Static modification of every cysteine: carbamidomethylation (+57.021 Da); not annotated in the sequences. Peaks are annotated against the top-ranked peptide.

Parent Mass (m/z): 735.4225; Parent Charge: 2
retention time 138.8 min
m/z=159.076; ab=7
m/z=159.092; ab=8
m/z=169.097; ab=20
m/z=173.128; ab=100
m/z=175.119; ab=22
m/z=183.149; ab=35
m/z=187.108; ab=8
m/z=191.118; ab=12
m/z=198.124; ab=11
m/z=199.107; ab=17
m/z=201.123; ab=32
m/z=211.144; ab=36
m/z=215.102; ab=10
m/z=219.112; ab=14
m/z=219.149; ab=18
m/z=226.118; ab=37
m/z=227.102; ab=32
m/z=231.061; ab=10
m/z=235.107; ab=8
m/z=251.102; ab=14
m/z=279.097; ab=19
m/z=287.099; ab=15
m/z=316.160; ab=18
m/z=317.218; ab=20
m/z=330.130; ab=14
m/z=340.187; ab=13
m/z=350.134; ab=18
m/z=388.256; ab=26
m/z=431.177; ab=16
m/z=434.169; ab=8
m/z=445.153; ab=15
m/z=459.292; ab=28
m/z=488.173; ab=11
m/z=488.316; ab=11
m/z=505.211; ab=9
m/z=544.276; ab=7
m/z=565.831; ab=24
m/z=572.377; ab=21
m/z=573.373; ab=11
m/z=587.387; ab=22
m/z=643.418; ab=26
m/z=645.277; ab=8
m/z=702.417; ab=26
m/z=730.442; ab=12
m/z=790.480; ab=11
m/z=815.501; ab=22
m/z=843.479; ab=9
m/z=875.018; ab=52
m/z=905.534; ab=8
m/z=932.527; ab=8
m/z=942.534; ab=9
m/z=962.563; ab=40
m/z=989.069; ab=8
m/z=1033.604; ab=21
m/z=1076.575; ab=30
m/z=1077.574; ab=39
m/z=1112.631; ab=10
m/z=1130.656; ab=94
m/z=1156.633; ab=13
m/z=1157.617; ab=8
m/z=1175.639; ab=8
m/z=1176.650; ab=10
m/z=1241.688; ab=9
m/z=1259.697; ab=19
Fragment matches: 175.119 -> y1 +R, 488.316 -> y4 +VTL, 587.387 -> y5 +V, 702.417 -> y6 +D, 815.501 -> y7 +L, 962.563 -> y8 +F, 1033.604 -> y9 +A, 1130.656 -> y10 +P, 565.831 -> y10++, 1259.697 -> y11 +E, 211.144 -> b2 +LP, 340.187 -> b3 +E, 1241.688 -> y11-H2O, 183.149 -> a2, 544.276 -> int(PAFLD)
Peptide: LPEPAFLDVVTLR
Confidence in the match: 99%
Lower-ranked matches: none found
PTMs: none | Elemental formula: C69H112N16O19 | Theoretical neutral mass: 1468.8290 Da | Precursor error: +1.0 ppm | Taxon: Cupriavidus metallidurans | Observed mass: 1468.830 Da

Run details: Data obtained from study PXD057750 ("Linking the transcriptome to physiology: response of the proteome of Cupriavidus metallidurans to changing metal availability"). In terms of species, the sample is from Cupriavidus metallidurans CH34. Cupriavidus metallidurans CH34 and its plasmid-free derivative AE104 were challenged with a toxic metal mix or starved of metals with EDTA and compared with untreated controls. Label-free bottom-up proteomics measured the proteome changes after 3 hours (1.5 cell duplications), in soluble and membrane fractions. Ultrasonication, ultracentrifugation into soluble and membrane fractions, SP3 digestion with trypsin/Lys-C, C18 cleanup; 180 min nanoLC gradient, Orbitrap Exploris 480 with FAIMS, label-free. Experimental condition: medium: Tris-buffered mineral salt medium with sodium gluconate. The protease here was trypsin. The spectra come from Orbitrap Exploris 480, and fragmentation was by HCD.